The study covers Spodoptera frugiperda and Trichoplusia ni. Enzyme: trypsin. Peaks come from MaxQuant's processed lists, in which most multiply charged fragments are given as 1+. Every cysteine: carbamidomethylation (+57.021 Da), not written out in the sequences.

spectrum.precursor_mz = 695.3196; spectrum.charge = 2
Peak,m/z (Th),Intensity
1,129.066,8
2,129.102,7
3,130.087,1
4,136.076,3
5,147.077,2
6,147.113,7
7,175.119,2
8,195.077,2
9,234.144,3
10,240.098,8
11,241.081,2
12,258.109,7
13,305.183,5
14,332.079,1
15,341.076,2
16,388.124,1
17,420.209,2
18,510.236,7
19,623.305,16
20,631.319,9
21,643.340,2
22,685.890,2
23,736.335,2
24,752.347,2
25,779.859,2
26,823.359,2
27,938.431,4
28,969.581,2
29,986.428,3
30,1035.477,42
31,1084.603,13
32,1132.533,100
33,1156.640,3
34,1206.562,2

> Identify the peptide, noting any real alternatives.
#1 EQPPWEPESYK [near certain, 99%]

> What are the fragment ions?
y1 147.113, y5 623.305, y6 752.347, y7 938.431, y8 1035.477, y9 1132.533, b2 258.109, y1-18 129.102, y1-17 130.087, b2-18 240.098, b2-17 241.081, int(PPWE) 510.236, int(PPWEPE) 736.335, immonium Y 136.076

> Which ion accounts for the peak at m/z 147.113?
The m/z 147.113 peak is y1, meaning the last residue (K), charge 1+.